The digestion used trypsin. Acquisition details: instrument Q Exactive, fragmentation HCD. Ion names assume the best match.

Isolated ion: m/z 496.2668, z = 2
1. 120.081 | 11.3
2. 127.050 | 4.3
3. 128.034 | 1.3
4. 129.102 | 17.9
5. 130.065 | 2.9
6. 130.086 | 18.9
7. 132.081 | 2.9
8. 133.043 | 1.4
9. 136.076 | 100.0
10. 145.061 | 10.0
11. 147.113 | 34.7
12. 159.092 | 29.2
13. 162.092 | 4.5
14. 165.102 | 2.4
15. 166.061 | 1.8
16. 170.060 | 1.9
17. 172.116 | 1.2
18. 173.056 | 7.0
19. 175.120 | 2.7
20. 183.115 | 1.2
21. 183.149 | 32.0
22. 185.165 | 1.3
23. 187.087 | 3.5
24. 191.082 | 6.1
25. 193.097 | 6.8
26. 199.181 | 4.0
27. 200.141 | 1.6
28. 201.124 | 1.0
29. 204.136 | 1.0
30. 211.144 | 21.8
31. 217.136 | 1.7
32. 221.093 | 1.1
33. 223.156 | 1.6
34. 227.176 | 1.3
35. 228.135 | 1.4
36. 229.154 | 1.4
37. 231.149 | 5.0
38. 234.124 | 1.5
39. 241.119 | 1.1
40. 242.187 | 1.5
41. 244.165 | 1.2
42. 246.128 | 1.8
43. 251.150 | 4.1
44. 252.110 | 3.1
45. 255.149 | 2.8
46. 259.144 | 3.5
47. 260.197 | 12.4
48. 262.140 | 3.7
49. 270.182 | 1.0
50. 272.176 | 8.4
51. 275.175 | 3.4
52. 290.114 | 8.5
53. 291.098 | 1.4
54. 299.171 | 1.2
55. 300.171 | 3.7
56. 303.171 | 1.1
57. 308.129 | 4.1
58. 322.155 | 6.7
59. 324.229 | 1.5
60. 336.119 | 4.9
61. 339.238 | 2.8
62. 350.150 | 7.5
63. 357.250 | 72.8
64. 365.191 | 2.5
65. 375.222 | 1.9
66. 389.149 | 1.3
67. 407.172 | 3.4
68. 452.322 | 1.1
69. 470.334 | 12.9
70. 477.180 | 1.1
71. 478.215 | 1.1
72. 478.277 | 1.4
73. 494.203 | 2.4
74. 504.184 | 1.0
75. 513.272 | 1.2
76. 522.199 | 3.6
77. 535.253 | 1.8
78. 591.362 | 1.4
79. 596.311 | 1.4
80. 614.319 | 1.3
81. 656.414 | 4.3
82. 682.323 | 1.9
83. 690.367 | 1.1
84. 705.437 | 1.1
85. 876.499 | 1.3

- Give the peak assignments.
  147.11 = y1 +K, 260.20 = y2 +I, 357.25 = y3 +P, 470.33 = y4 +I, 656.41 = y5 +W, 876.50 = y7 +GY, 173.06 = b2 +N[+0.9840]G, 336.12 = b3 +Y, 522.20 = b4 +W, 129.10 = y1-18, 130.09 = y1-17, 242.19 = y2-18, 339.24 = y3-18, 452.32 = y4-18, 504.18 = b4-18, 145.06 = a2, 494.20 = a4, 183.15 = internal IP-28, 193.10 = internal GY-28, 211.14 = internal IP, 221.09 = internal GY, 272.18 = internal WI-28, 300.17 = internal WI, 322.16 = internal YW-28, 324.23 = internal IPI, 350.15 = internal YW, 407.17 = internal GYW, 136.08 = Y immonium, 159.09 = W immonium

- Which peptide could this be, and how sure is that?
  N[+0.9840]GYWIPIK
Confidence in the match: confident, 99%
Other possibilities: none close

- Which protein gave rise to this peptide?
  Uncharacterized protein TP-0789 domain-containing protein (TDE_2703, Q73J73), residues 214 to 221.

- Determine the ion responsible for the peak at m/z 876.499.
  You are looking at y7 at m/z 876.499, which corresponds to the last 7 residues (GYWIPIK), charge 1+.

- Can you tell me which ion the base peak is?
  It is Y immonium at m/z 136.076: the immonium ion of tyrosine.